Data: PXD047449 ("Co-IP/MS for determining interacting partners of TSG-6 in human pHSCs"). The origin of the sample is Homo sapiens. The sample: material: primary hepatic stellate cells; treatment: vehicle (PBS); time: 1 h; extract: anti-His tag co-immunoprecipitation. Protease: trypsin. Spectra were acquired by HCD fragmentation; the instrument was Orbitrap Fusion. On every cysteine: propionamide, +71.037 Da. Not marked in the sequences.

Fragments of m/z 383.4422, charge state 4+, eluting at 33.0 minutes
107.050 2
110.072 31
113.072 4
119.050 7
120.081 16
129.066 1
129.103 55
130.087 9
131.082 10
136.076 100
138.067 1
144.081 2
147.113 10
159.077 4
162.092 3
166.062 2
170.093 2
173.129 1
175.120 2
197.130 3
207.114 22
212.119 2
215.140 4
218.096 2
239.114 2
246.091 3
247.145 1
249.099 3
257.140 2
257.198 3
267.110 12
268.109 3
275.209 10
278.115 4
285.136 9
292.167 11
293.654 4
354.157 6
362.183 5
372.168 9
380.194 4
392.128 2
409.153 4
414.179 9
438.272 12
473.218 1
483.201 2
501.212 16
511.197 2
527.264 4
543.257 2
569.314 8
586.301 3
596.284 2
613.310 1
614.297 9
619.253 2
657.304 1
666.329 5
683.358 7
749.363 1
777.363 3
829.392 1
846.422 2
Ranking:
- ASFHELYNMYKK (confidence 99%)
Formula: C71H103N17O19S
Calculated mass: 1529.7337 Da
Share of listed intensity explained: 81%
Backbone bonds with an ion: 8 of 11
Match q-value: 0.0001
Species: Homo sapiens
Stretches of unproven order: A1-S2, H4-L6
Ions assigned:
  147.113 y1 +K
  275.209 y2 +K
  438.272 y3 +Y
  569.314 y4 +M
  683.358 y5 +N
  846.422 y6 +Y
  613.310 y9++ +HEL
  159.077 b2 +AS
  129.103 y1-H2O
  130.087 y1-NH3
  257.198 y2-H2O
  666.329 y5-NH3
  829.392 y6-NH3
  131.082 a2
  218.096 internal NM-CO
  239.114 internal HE-CO
  246.091 internal NM
  249.099 internal HE-H2O
  257.140 internal FH-CO
  267.110 internal HE
  278.115 internal YN
  285.136 internal FH
  292.167 internal YK
  354.157 internal SFH-H2O
  362.183 internal HEL-H2O
  372.168 internal SFH
  380.194 internal HEL
  409.153 internal YNM
  414.179 internal FHE
  501.212 internal SFHE
  527.264 internal FHEL
  543.257 internal HELY
  110.072 immonium H
  120.081 immonium F
  136.076 immonium Y